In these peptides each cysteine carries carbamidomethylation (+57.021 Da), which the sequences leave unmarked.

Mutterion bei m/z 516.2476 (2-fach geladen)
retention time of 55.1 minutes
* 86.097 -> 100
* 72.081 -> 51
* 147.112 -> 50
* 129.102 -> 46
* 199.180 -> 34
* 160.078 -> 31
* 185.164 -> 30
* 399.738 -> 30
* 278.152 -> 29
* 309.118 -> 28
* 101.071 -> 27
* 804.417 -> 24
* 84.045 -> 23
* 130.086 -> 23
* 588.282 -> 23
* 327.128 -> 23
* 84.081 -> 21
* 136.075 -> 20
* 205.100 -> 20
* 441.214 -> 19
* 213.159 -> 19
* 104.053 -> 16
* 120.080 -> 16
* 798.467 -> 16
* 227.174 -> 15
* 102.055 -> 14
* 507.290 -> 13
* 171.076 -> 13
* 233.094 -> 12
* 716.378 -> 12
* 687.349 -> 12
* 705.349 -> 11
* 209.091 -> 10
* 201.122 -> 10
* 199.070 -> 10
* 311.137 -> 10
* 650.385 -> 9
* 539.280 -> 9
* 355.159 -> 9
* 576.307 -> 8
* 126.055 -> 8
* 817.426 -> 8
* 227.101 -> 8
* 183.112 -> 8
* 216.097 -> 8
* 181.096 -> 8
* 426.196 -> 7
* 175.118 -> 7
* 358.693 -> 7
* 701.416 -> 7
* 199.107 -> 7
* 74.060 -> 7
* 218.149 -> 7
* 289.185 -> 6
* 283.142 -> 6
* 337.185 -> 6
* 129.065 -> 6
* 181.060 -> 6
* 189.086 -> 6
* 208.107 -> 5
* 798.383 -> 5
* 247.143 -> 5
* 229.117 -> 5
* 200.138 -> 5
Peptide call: ESQVFYMK
Conf.: 99%
Competing matches: n/a
PTMs: none
Molecular formula: C47H70N10O14S
Mass error: +1.2 ppm
Explained intensity: 42%
Backbone bonds with an ion: 5 of 7
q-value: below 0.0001
From protein: 14-3-3 domain-containing protein (ywhaz, A0A671TNW1)
Protein positions: 114-121
Species: Sparus aurata
Order taken from the database: E1-Q3
What each peak is:
147.11,y1
278.15,y2
441.21,y3
588.28,y4
687.35,y5
129.10,y1-H2O
130.09,y1-NH3
798.38,y6-NH3
199.07,b2-H2O
327.13,b3-H2O
426.20,b4-H2O
102.06,a1
189.09,a2
72.08,V immonium
84.05,E-H2O immonium
84.08,K-NH3 immonium
101.07,Q immonium
104.05,M immonium
120.08,F immonium
136.08,Y immonium

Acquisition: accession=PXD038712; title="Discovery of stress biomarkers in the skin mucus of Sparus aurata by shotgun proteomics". Species sampled: Sparus aurata. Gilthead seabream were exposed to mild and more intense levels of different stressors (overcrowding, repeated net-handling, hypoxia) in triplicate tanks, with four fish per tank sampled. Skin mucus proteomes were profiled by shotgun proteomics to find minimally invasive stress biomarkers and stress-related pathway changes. Sample details: material: skin mucus; treatment: hypoxia. Protease: trypsin. Data acquired on Q Exactive.